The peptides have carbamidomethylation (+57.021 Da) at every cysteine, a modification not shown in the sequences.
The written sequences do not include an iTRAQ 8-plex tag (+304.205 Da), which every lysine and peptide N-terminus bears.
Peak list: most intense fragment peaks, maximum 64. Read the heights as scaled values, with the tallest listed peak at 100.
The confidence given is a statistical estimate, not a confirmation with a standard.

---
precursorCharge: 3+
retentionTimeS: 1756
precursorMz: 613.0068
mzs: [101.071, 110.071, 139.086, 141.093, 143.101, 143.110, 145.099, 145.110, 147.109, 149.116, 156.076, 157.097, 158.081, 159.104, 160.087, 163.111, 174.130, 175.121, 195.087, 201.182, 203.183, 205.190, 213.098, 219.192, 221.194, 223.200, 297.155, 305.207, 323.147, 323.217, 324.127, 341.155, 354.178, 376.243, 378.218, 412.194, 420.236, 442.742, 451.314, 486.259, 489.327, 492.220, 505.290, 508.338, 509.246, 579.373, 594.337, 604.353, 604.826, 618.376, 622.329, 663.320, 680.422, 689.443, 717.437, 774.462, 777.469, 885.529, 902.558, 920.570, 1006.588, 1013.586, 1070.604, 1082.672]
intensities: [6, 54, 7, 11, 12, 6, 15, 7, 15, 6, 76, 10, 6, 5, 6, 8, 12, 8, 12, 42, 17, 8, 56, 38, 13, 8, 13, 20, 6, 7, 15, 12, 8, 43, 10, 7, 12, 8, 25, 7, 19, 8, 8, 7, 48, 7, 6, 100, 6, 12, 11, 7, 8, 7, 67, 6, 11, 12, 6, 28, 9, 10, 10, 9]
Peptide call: AEIHESWTAGK
Probability correct: 0.99
Modifications: only the fixed ones; Theoretical neutral mass: 1835.9991 Da; Matched intensity: 18%; Bonds covered: 10 of 10; Protein: Putative alpha-actinin, sarcomeric isoform X2 (C7M84_004825, A0A423TJG5); Measured neutral mass: 1835.999 Da; Residues whose order the peaks leave open: none
Matched peaks: 451.314: y1, 508.338: y2, 579.373: y3, 680.422: y4, 376.243: b1, 505.290: b2, 618.376: b3, 378.218: b4^2, 442.742: b5^2, 486.259: b6^2, 110.071: immonium H

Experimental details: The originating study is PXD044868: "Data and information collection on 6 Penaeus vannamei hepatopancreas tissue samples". Taxonomy: Penaeus vannamei. Recorded for this sample: material: hepatopancreas; treatment: white spot syndrome virus infection; time: 12 h post infection. Cleaved with trypsin. What were the spectra measured on? Q Exactive HF.